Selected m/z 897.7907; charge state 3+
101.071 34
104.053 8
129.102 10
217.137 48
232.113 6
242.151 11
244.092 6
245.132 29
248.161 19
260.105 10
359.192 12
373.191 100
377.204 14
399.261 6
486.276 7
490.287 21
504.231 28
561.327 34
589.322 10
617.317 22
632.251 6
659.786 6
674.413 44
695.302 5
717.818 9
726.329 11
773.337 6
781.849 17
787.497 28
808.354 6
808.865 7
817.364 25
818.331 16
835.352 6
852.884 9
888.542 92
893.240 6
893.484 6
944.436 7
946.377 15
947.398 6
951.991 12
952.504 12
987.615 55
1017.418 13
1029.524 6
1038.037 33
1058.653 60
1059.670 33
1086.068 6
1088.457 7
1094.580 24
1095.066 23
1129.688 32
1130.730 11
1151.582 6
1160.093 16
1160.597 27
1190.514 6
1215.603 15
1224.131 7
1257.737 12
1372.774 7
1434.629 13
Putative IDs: {"MLQMLGDSKEDADQAAVTILALETK": "99%"}
Modified residues: none
Elemental formula: C114H195N29O41S2
Bond coverage: 16 of 24
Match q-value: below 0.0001
Protein match: Endothelin-converting enzyme 1 (Celly_1578, F0RA58)
Species: Cellulophaga lytica
Observed mass: 2690.350 Da
Peak annotations:
101.071 34 immonium Q
104.053 8 immonium M
129.102 10 y1-H2O
217.137 48 a2
232.113 6 internal QM-CO
242.151 11 internal LQ
244.092 6 internal DQ
245.132 29 b2
248.161 19 y2
260.105 10 internal QM
359.192 12 y3-H2O
373.191 100 b3
377.204 14 y3
399.261 6 internal TILA
486.276 7 internal LQML
490.287 21 y4
504.231 28 b4
561.327 34 y5
589.322 10 a5
617.317 22 b5
632.251 6 ?
659.786 6 ?
674.413 44 y6
695.302 5 ?
717.818 9 b13(2+)
726.329 11 ?
773.337 6 b14-NH3(2+)
781.849 17 b14(2+)
787.497 28 y7
808.354 6 b15-H2O(2+)
808.865 7 b15-NH3(2+)
817.364 25 b15(2+)
818.331 16 ?
835.352 6 ?
852.884 9 b16(2+)
888.542 92 y8
893.240 6 ?
893.484 6 ?
944.436 7 b18-NH3(2+)
946.377 15 ?
947.398 6 ?
951.991 12 ?
952.504 12 ?
987.615 55 y9
1017.418 13 ?
1029.524 6 y20-NH3(2+)
1038.037 33 y20(2+)
1058.653 60 y10
1059.670 33 ?
1086.068 6 y21-NH3(2+)
1088.457 7 ?
1094.580 24 y21(2+)
1095.066 23 ?
1129.688 32 y11
1130.730 11 ?
1151.582 6 y22-NH3(2+)
1160.093 16 y22(2+)
1160.597 27 y22(2+) isotope
1190.514 6 ?
1215.603 15 y23-NH3(2+)
1224.131 7 y23(2+)
1257.737 12 y12
1372.774 7 y13
1434.629 13 b13

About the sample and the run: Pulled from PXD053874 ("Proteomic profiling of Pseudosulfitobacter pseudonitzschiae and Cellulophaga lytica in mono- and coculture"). Species in the dataset: Cellulophaga lytica and Pseudosulfitobacter pseudonitzschiae. Sample conditions: material: cells from agar colonies; medium: RMAR agar (1.2% agar). Cleaved with trypsin. Instrument and fragmentation method: Orbitrap Exploris 480, HCD.